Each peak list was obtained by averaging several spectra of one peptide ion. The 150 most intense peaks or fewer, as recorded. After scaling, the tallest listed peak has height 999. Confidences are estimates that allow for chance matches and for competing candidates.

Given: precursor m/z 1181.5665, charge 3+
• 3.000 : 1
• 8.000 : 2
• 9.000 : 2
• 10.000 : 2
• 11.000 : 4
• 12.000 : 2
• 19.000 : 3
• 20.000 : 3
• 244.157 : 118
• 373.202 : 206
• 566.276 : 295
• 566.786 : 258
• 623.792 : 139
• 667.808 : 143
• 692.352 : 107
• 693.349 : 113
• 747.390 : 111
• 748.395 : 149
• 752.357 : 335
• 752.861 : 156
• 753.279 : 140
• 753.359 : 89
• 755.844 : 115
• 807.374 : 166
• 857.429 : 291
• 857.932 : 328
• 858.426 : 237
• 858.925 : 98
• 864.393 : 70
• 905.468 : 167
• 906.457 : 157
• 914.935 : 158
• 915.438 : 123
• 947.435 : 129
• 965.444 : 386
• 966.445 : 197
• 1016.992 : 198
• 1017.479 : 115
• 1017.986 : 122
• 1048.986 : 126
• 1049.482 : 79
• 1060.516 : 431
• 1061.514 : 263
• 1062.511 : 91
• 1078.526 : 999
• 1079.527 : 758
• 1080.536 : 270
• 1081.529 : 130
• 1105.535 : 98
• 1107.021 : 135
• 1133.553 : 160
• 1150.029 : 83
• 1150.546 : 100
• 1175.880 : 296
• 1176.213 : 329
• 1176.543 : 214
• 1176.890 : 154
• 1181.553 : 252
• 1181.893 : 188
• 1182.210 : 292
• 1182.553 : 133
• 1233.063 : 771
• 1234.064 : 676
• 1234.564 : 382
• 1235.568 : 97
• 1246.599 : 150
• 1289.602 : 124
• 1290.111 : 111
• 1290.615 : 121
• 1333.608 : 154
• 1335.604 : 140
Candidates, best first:
1. QSLSYLDGTLPGDYGFDPLGLSDPEGTGGFIEPK 0.90
Mods: none | Molecular formula: C160H236N36O55 | Theoretical neutral mass: 3541.6777 Da | Bonds covered: 16 of 33 | Residues the ladder does not order: Q1-L6, P11-Y14, G15-F16, P18-L19, G20-L21, P24-E25, G26-T27, G28-I31, P33-K34
Assignments:
y(2) 244.157
y(3) 373.202
y(11)^2+ 566.276
y(11)^2+ isotope 566.786
y(12)^2+ 623.792
b(6) 692.352
y(7) 747.390
y(15)^2+ 752.357
y(15)^2+ isotope 752.861
y(15)^2+ 2nd isotope 753.359
b(7) 807.374
y(17)^2+ 857.429
y(17)^2+ isotope 857.932
y(17)^2+ 2nd isotope 858.426
y(17)^2+ 3rd isotope 858.925
b(8) 864.393
y(9) 905.468
y(9) isotope 906.457
y(18)^2+ 914.935
y(18)^2+ isotope 915.438
b(9)-H2O 947.435
b(9) 965.444
b(9) isotope 966.445
y(20)^2+ 1016.992
y(10)-NH3 1017.479
b(10)-H2O 1060.516
b(10)-H2O isotope 1061.514
b(10)-H2O 2nd isotope 1062.511
b(10) 1078.526
b(10) isotope 1079.527
b(10) 2nd isotope 1080.536
b(10) 3rd isotope 1081.529
p-NH3^3+ 1175.880
p-NH3^3+ isotope 1176.213
p-NH3^3+ 2nd isotope 1176.543
p-NH3^3+ 3rd isotope 1176.890
p^3+ 1181.553
p^3+ isotope 1181.893
p^3+ 2nd isotope 1182.210
p^3+ 3rd isotope 1182.553
y(24)^2+ 1233.063
y(25)^2+ 1289.602
y(25)^2+ isotope 1290.111
y(25)^2+ 2nd isotope 1290.615
y(13) 1333.608

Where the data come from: Sample source (organism): Zea mays. Frag. method: CID.